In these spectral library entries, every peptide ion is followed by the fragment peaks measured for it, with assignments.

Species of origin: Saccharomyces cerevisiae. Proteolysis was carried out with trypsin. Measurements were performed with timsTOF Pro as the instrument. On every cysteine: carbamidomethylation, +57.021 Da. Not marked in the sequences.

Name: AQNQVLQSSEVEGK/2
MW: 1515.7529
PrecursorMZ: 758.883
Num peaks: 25
333.174 1 y3
425.181 2 b4-NH3
432.244 1 y4
442.204 2 b4
507.215 2
513.279 1 a5
524.245 2 b5-NH3
531.181 2
541.272 3 b5
608.329 2
637.327 2 b6-NH3
782.409 1 b7
863.410 3 y8
976.491 6 y9
1076.558 2
1317.666 4 y12
1433.607 1
1468.691 5
1481.723 2
1497.649 2
1497.657 3
1498.729 9
1514.673 100
1516.755 19 parent
1519.630 1
How sure: very strong, 99%

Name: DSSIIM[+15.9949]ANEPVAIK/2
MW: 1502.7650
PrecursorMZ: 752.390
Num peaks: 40
272.087 38 b3-H2O
290.091 15
291.102 16
367.152 11
375.185 17 a4
385.170 78 b4-H2O
403.184 50 b4
418.227 12
461.234 13
488.271 21 a5
516.261 39 b5
519.299 10
527.351 51 y5
576.249 14
634.297 20
637.315 13
645.289 13 b6-H2O
656.391 27 y6
663.301 29 b6
671.339 10
673.845 11
723.262 12
734.333 21 b7
770.436 45 y7
841.474 88 y8
848.381 11 b8
977.429 14 b9
988.486 19
988.513 65 y9
1101.595 94 y10
1101.602 24
1103.591 13
1214.679 41 y11
1268.592 21
1439.769 49
1485.745 20
1486.752 34
1502.694 95
1503.761 100 parent
1505.759 12
How sure: very strong, 99%

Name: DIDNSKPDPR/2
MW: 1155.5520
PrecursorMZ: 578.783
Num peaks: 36
272.171 56 y2
273.168 1
273.181 1
317.110 2 int. DNS
325.151 1
330.174 2 int. NSK
344.146 4 b3
410.170 1
428.176 3
428.211 1 int. SKPD
437.209 1
456.717 1
484.252 12 y4
486.257 1
510.723 1
521.272 4 y9++
542.257 3
545.218 4 b5
569.725 1
612.346 3 y5
637.275 2
656.283 6 b6-NH3
673.318 5 b6
699.373 7 y6
768.400 2
770.374 2 b7
797.399 2
813.412 3 y7
868.375 5 b8-NH3
885.348 2
885.394 51 b8
885.796 1
928.447 7 y8
1138.536 5
1156.509 6
1156.558 100 parent
How sure: very strong, 99%